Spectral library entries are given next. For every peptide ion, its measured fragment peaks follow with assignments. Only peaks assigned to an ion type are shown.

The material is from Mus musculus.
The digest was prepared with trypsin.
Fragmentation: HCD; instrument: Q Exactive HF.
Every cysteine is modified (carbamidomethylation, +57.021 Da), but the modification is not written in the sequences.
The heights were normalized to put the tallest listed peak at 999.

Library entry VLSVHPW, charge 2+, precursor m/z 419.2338
185.164	999	a2
213.159	199	b2
302.148	733	y2
421.194	132	y3-H2O
439.205	177	y3
625.306	394	y5
738.390	246	y6
Probability correct: 95%

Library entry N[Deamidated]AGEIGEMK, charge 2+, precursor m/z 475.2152
129.065	64	internal-AG
129.102	175	y1-H2O
130.086	88	y1-NH3
147.112	174	y1
159.076	999	a2
187.070	535	b2
244.091	116	b3
278.152	250	y2
300.154	101	internal-GEI
373.134	72	b4
464.215	269	y4
577.299	257	y5
706.342	55	y6
763.362	417	y7
Probability correct: 98%

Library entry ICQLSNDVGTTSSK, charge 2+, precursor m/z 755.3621
129.102	277	y1-H2O
147.112	371	y1
246.126	236	a2
274.120	698	b2
402.179	512	b3
422.224	189	y4
580.291	517	y6
679.360	281	y7
908.427	242	y9
995.457	999	y10
1108.544	666	y11
1219.575	252	y12-NH3
1236.604	293	y12
Probability correct: 99%

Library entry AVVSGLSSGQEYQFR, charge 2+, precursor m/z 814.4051
136.075	148	Y immonium
143.117	496	a2
171.112	663	b2
175.118	252	y1
187.107	181	internal-VS
258.143	165	internal-SGL
270.180	158	b3
613.306	186	y4
742.350	149	y5
927.428	430	y7
1014.460	451	y8
1101.491	999	y9
1214.575	149	y10
1271.597	392	y11
1358.626	615	y12
1457.697	157	y13
Probability correct: 99%